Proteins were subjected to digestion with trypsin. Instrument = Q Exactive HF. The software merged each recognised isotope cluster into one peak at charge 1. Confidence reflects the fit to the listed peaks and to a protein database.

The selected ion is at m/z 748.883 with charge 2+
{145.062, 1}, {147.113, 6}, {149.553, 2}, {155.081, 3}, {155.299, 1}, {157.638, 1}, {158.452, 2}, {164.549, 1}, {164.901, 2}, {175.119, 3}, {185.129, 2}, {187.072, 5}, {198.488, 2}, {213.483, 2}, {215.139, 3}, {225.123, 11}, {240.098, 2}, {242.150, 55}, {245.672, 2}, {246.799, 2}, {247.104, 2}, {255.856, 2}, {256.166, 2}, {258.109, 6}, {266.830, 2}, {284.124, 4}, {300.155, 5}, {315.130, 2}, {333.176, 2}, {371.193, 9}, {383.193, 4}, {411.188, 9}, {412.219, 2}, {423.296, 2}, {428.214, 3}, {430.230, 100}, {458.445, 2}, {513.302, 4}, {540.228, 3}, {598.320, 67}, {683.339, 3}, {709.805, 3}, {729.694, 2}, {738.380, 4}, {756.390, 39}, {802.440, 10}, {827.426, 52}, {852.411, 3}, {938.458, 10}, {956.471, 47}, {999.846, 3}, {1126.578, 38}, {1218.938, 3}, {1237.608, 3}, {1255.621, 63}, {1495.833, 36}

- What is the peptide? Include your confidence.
  1. LQEGLEAGTPAPGEK - very high

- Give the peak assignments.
  m/z 147.113: y1
m/z 155.081: int(PG)
m/z 187.072: int(EG)
m/z 225.123: b2-NH3
m/z 240.098: int(QE-H2O)
m/z 242.150: b2
m/z 258.109: int(QE)
m/z 284.124: int(PGE)
m/z 300.155: int(EGL)
m/z 315.130: int(QEG)
m/z 333.176: y3
m/z 371.193: b3
m/z 411.188: b4-NH3
m/z 412.219: y4-H2O
m/z 428.214: b4
m/z 430.230: y4
m/z 598.320: y6
m/z 683.339: y14-H2O(2+)
m/z 738.380: y8-H2O
m/z 756.390: y8
m/z 827.426: y9
m/z 938.458: y10-H2O
m/z 956.471: y10
m/z 1126.578: y12
m/z 1237.608: y13-H2O
m/z 1255.621: y13

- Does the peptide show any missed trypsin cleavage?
  Count: 0.

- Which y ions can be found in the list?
  y1, y3, y4, y6, y8, y9, y10, y12 and y13.

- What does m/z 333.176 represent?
  The m/z 333.176 peak is y3, meaning the last 3 residues (GEK), charge 1+.

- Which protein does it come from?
  Mediator of RNA polymerase II transcription subunit 24 (Med24, Q99K74), residues 142 to 156.